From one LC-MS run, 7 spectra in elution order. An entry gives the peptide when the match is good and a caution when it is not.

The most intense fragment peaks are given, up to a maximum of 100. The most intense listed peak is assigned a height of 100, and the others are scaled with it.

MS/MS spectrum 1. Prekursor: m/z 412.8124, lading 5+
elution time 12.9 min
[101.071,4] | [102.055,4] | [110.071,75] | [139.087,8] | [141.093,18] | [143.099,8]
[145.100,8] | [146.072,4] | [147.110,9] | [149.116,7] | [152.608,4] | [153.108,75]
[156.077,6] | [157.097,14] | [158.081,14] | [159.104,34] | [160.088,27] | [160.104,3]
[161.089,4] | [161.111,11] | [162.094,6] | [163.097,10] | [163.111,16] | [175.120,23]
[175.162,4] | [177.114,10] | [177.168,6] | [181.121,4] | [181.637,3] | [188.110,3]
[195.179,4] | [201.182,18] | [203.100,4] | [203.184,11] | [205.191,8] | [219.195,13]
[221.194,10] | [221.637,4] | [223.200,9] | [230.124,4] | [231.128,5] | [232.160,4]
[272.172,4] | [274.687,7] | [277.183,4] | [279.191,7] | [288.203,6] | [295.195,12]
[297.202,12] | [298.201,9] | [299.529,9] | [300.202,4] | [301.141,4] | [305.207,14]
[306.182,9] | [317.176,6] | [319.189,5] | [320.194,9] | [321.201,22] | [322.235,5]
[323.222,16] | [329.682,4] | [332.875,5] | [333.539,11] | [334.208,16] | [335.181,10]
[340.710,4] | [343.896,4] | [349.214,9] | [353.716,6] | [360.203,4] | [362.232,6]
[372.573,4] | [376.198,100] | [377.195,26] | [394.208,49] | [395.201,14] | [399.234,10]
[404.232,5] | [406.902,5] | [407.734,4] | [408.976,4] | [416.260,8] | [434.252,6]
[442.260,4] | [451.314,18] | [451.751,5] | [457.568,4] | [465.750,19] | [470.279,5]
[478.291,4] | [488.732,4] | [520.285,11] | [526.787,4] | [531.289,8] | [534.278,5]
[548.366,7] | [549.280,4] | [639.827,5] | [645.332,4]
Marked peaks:
y1 175.120
y2 288.203
y3 416.260
y4 531.289
y5 645.332
b1 434.252
b3++ 360.203
b5++ 465.750
b6++ 534.278
b8++ 639.827
y3-NH3 399.234
y8-NH3++ 488.732
imm. Q 101.071
imm. E 102.055
imm. H 110.071
Peptide: (+304.21)-EERPNHPNHNDQIR [0.95]

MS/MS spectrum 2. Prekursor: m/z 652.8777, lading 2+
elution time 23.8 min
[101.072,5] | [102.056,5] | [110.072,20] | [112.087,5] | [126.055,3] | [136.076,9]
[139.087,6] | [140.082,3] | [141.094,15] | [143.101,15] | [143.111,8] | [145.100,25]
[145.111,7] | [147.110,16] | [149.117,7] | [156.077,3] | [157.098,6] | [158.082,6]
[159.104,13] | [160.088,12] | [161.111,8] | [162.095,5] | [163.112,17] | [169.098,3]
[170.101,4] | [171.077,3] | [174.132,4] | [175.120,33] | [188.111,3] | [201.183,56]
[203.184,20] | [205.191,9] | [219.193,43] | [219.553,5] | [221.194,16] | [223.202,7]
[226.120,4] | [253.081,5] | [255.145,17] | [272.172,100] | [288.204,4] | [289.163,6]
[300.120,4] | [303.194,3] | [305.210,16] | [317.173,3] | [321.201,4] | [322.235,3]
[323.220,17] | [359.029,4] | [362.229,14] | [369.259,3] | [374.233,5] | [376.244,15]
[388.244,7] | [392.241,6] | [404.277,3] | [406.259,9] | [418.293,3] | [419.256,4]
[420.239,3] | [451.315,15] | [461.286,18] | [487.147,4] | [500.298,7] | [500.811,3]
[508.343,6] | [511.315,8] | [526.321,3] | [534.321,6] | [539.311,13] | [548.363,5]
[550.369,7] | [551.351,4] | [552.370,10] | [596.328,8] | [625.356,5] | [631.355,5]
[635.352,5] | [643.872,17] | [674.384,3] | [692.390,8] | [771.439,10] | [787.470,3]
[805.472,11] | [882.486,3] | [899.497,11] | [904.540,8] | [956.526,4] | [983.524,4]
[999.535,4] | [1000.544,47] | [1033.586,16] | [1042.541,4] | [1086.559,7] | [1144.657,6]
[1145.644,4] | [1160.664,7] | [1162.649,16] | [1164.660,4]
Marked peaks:
y1 175.120
y2 272.172
y7 771.439
y8 899.497
b1 406.259
b2 534.321
b4 692.390
b5 805.472
b6 904.540
b7 1033.586
y2-NH3 255.145
b4-H2O 674.384
b5-H2O 787.470
p-H2O++ 643.872
imm. Q 101.072
imm. E 102.056
imm. R-NH3 112.087
Peptide: (+304.21)-TQGTIVEPR [0.90]

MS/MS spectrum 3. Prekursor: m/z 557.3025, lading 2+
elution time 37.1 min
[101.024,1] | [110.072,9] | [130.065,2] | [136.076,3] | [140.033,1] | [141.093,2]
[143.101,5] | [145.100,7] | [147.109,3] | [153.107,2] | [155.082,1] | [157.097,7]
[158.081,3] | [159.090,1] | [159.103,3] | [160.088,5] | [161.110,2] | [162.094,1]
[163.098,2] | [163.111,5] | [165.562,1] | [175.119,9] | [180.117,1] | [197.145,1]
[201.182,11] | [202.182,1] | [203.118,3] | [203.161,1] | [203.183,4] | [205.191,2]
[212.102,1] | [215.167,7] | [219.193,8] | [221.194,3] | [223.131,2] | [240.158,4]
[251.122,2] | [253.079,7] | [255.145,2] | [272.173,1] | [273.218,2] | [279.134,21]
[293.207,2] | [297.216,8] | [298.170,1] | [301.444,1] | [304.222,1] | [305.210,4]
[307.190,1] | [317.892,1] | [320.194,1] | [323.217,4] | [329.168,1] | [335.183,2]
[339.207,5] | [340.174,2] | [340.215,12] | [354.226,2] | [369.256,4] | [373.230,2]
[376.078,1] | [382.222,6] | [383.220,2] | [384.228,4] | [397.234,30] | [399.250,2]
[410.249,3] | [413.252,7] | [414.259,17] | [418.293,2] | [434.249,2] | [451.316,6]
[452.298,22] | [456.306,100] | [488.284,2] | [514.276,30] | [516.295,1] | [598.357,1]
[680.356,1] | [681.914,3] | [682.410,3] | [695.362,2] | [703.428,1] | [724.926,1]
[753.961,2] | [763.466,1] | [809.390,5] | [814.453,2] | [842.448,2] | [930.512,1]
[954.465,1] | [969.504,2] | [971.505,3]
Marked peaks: -
Peptide: unidentified

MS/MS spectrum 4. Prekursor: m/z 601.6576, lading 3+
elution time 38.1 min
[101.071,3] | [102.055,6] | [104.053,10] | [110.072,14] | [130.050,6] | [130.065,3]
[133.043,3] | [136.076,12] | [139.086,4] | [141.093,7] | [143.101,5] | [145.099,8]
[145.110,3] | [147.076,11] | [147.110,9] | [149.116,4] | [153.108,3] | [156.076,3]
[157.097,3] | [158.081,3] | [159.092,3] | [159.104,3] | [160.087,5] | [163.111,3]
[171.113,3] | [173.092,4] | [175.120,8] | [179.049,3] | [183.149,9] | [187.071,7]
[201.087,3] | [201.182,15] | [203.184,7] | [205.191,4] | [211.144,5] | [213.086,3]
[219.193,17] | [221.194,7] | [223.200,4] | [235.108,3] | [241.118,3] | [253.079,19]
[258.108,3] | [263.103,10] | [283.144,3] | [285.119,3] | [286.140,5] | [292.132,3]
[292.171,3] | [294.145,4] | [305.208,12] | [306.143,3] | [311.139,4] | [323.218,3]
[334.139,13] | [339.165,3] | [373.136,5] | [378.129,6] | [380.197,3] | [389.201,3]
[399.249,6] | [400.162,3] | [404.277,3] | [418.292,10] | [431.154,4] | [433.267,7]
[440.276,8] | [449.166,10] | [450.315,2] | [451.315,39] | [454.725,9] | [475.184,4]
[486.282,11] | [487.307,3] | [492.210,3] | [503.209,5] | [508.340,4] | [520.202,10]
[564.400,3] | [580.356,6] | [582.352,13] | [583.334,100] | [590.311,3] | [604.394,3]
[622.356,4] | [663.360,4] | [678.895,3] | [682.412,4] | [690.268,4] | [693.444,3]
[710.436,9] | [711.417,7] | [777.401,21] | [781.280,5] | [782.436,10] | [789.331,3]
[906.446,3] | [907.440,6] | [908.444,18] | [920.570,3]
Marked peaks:
y1 451.315
y2 582.352
y4 782.436
b1 433.267
b3 663.360
b4 777.401
b5 908.444
imm. Q 101.071
imm. E 102.055
imm. M 104.053
Peptide: (+304.21)-QTENMIAEMK(+304.21) [0.95]

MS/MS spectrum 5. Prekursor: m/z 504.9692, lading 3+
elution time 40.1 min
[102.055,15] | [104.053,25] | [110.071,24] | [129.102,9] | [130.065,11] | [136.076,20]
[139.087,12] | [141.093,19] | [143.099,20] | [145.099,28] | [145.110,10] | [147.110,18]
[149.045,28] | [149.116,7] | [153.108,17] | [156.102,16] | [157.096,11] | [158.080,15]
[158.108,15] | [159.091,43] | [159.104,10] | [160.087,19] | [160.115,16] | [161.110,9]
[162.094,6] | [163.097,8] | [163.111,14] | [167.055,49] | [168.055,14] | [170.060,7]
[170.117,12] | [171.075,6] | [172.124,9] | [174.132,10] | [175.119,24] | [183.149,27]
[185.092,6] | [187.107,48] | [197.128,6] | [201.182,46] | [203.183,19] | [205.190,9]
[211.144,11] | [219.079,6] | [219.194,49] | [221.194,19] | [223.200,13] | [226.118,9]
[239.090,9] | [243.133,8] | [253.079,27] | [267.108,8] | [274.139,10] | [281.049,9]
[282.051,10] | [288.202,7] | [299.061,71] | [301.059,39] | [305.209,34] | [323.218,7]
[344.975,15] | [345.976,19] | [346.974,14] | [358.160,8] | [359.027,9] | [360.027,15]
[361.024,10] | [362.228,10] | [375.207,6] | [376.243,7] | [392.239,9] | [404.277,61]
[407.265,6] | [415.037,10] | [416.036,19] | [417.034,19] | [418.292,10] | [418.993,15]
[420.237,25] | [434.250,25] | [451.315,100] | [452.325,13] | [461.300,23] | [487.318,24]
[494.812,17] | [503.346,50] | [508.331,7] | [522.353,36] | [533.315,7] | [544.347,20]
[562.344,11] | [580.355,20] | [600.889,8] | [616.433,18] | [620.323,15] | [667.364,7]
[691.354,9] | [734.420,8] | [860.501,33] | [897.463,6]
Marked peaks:
y1 451.315
y2 522.353
y5 897.463
b1 404.277
b2 503.346
b3 616.433
b5 860.501
imm. E 102.055
imm. M 104.053
cleaved tag 305.209
Peptide: (+304.21)-VVLEDMAK(+304.21) [0.85]

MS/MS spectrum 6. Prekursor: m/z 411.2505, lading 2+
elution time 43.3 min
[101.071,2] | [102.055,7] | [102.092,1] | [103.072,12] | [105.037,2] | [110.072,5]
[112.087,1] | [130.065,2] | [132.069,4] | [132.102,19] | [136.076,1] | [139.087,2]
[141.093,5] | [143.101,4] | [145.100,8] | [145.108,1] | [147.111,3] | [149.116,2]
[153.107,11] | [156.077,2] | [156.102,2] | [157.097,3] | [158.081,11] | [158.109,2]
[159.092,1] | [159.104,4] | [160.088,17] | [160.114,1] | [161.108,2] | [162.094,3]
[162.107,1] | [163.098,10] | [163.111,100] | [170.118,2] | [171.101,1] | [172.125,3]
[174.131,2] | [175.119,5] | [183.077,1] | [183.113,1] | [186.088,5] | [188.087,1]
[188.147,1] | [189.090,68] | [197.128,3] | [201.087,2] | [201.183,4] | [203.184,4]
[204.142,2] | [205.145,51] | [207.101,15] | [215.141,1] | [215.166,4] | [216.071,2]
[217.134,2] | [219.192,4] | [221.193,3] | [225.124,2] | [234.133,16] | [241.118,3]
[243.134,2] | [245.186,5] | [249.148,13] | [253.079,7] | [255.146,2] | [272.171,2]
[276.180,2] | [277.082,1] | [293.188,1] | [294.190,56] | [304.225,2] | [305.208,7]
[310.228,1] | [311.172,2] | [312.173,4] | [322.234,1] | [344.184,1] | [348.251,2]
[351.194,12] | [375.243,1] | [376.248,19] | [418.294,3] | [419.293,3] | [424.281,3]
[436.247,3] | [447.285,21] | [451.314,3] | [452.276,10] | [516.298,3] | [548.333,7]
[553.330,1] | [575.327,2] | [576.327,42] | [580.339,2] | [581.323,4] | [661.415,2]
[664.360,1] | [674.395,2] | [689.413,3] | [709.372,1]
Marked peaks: -
Peptide: not identified

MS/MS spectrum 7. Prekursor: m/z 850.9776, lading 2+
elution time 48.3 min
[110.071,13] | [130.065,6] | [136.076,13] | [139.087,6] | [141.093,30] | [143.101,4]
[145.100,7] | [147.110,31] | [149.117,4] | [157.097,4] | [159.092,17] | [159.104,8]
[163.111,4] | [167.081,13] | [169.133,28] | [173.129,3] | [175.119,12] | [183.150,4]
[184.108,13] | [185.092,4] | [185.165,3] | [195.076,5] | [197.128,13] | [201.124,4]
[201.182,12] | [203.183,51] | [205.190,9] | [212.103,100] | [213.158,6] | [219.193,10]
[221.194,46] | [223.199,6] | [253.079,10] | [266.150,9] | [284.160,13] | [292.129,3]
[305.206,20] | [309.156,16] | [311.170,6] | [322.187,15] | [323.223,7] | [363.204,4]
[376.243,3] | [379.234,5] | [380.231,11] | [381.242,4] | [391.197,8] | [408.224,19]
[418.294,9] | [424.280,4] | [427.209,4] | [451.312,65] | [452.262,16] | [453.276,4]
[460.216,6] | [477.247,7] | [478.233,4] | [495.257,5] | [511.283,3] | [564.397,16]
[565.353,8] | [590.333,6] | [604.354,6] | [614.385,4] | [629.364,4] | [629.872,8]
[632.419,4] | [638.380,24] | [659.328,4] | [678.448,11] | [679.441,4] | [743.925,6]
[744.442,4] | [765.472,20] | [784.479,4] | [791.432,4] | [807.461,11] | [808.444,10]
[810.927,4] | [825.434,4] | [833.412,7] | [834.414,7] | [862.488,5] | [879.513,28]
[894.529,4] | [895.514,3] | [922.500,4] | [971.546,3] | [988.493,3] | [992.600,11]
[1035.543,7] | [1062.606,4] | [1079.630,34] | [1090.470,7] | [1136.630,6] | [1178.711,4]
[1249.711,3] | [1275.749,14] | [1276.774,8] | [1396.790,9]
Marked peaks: -
Peptide: no reliable match

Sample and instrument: The material is from Penaeus vannamei. Conditions of this sample: material: hepatopancreas; treatment: white spot syndrome virus infection; time: 12 h post infection. Cleaved with trypsin. The instrument in this experiment was Q Exactive HF.